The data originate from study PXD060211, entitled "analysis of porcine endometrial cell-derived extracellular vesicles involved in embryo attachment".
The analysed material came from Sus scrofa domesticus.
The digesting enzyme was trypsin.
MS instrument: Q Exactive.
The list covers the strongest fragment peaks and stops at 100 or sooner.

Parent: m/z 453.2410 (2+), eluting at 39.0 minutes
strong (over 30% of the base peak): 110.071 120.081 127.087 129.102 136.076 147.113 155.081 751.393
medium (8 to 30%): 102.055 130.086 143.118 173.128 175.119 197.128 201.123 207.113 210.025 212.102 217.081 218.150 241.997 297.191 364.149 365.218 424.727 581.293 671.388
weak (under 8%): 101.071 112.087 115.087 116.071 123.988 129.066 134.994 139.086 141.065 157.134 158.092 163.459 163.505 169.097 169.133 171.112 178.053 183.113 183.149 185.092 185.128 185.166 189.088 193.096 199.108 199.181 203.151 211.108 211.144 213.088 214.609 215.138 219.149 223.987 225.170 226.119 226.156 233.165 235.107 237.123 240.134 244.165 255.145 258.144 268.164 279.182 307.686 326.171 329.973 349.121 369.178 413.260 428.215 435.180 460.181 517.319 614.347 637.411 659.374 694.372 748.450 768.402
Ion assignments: 147.113 (y_1); 218.150 (y_2); 365.218 (y_3); 581.293 (y_5); 694.372 (y_6); 751.393 (y_7); 424.727 (y_8²⁺); 155.081 (b_2); 212.102 (b_3); 129.102 (y_1-H2O); 130.086 (y_1-NH3); 201.123 (y_2-NH3); 127.087 (a_2); 240.134 (int GIS-H2O); 258.144 (int GIS); 268.164 (int PGI); 364.149 (int SEF); 102.055 (Imm-E); 120.081 (Imm-F)
Sequences that fit:
1. GPGISEFAK, probability 99%
Modifications: none | Formula: C41H64N10O13 | Theoretical neutral mass: 904.4654 Da | Mass error: +2.2 ppm | Explained intensity: 52% | Backbone bonds with an ion: 7 of 8 | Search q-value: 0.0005